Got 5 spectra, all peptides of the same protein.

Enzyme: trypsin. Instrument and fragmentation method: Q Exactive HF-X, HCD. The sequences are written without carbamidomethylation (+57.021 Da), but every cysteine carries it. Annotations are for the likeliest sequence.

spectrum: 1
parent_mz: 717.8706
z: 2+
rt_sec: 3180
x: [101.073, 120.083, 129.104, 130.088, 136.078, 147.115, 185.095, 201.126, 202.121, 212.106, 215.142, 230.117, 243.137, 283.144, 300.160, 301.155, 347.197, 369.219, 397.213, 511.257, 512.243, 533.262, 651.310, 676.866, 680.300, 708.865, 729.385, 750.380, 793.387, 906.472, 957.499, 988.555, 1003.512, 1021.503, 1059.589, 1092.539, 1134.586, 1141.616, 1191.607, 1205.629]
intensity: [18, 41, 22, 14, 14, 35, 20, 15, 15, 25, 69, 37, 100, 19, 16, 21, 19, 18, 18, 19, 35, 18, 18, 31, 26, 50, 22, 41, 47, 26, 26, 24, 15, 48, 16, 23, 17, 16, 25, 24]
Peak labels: a1 101.073; y1-H2O 129.104; y1-NH3 130.088; y1 147.115; a2 202.121; b2-H2O 212.106; b2 230.117; b3-H2O 283.144; internal ALD 300.160; b3 301.155; y3 347.197; b4-NH3 397.213; y9²⁺ 511.257; b5-NH3 512.243; y5 533.262; y6 680.300; p-H2O²⁺ 708.865; y7-CH4SO 729.385; y7 793.387; y8 906.472; y9-CH4SO 957.499; y9 1021.503; y10 1134.586; y11 1205.629
Ranking:
1) QTALDILM(ox)ADAEK (99%)

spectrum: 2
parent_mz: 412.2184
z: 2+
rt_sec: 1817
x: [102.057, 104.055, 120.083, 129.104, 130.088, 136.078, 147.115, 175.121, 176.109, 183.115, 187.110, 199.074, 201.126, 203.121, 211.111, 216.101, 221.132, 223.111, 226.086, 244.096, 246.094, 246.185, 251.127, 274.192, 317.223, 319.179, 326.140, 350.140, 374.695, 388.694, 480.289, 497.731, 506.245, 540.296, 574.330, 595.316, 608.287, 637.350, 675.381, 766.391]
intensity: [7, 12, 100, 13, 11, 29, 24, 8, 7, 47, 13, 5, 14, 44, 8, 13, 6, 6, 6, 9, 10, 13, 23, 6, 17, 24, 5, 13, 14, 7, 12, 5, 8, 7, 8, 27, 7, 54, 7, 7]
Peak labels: a1 102.057; y1-H2O 129.104; y1-NH3 130.088; imm. Y 136.078; y1 147.115; a2 201.126; b2-H2O 211.111; y2 246.185; y3 317.223; b3-H2O 326.140; internal DYA 350.140; y4 480.289; y5 595.316
Ranking:
1) EVDYAVK (99%)

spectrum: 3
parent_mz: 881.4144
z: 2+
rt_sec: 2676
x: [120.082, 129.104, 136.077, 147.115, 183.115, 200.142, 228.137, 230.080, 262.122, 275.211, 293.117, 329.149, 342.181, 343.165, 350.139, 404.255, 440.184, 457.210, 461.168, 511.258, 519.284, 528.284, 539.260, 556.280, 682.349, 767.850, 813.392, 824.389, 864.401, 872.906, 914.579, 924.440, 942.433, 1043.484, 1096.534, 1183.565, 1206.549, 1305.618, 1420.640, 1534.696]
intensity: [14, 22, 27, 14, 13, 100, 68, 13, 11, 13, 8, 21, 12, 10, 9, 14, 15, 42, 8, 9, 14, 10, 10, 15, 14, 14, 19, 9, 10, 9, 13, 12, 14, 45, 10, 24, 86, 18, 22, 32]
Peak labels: y1-H2O 129.104; imm. Y 136.077; y1 147.115; a2 200.142; b2 228.137; internal ND 230.080; y2 275.211; internal NDV 329.149; b3 342.181; internal LND 343.165; y3 404.255; b4-NH3 440.184; b4 457.210; y4 519.284; a5 528.284; b5 556.280; y5 682.349; y12²⁺ 767.850; y6 813.392; y13²⁺ 824.389; p-NH3²⁺ 872.906; y7 942.433; y8 1043.484; y9 1206.549; y10 1305.618; y11 1420.640; y12 1534.696
Ranking:
1) NLNDVYTEMYDEKK (99%)

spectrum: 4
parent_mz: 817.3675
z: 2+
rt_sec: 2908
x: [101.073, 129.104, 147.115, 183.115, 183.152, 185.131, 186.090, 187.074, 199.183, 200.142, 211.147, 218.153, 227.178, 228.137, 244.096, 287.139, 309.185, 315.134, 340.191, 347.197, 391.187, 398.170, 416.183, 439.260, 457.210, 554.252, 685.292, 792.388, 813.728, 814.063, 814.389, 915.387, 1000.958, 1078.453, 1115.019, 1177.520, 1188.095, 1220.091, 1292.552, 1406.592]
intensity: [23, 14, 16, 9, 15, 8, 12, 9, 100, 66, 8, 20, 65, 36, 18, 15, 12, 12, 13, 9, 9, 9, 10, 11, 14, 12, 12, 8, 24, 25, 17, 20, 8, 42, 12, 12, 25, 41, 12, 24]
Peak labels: y1-H2O 129.104; y1 147.115; a2 200.142; b2 228.137; y3 391.187; b4 457.210; y4 554.252; y5 685.292; y7 915.387; y8 1078.453; y9 1177.520; y10 1292.552; y11 1406.592
Ranking:
1) NLNDVYTEMYDEK (99%)

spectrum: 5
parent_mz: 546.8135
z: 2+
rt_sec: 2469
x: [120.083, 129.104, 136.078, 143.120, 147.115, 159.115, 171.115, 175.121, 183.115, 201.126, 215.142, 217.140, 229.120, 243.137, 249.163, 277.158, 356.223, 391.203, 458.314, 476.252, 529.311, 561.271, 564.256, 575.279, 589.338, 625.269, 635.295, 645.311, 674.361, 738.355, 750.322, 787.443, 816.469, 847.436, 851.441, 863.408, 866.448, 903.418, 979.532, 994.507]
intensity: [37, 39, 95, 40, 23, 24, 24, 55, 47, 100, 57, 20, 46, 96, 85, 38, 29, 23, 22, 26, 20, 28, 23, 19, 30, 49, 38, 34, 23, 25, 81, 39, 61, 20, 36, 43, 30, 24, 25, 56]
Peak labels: y1-H2O 129.104; imm. Y 136.078; y1 147.115; a2 249.163; b2 277.158; b3 391.203; y4 476.252; y5 589.338; y7 816.469; y8 979.532
Ranking:
1) IYNLINSQK (99%)

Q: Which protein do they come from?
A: YlaN family protein (RAK27_16795, A0AAW9JXJ4, Carnobacterium maltaromaticum).

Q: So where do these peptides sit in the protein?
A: QTALDILMADAEK (8-20), IYNLINSQK (21-29), EVDYAVK (54-60), NLNDVYTEMYDEK (79-91), NLNDVYTEMYDEKK (79-92).

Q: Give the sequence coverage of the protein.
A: 43/95 residues (45%).